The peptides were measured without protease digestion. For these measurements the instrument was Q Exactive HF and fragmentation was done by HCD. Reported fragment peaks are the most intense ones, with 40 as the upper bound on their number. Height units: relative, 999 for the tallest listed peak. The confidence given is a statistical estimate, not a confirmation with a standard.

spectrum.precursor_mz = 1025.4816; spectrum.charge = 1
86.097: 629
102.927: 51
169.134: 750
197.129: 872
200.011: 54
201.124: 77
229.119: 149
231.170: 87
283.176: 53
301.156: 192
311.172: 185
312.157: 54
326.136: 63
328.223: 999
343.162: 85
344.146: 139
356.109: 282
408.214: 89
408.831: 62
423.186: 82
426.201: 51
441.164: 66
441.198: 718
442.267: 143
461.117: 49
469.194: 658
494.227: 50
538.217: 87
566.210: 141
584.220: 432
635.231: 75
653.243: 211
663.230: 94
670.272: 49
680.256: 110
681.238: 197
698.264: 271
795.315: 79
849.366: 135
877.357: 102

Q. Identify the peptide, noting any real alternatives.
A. [-17.0265]-QEDLDNPVL
ID confidence: 99%
Competing matches: -

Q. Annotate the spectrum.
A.
- imm L/I, 86.097
- internal PV-CO, 169.134
- internal PV, 197.129
- internal DL-CO, 201.124
- internal DL, 229.119
- y2, 231.170
- internal NPV, 311.172
- y3, 328.223
- internal LDN, 343.162
- internal DLD, 344.146
- b3, 356.109
- internal DNPV, 426.201
- a4, 441.198
- y4, 442.267
- b4, 469.194
- b5-H2O, 566.210
- b5, 584.220
- a6, 670.272
- b6-H2O, 680.256
- b6-NH3, 681.238
- b6, 698.264
- b7, 795.315
- b8-NH3, 877.357

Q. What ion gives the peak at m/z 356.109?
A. What appears at m/z 356.109 is b3, namely the first 3 residues (QED), charge 1+.

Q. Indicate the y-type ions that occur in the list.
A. y2, y3 and y4.

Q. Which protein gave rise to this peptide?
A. Ankyrin repeat and KH domain-containing protein 1 (ANKHD1, Q8IWZ3), residues 110 to 118.

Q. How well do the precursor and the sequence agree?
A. The calculated m/z comes out at 1025.4786, for an error of +2.9 ppm.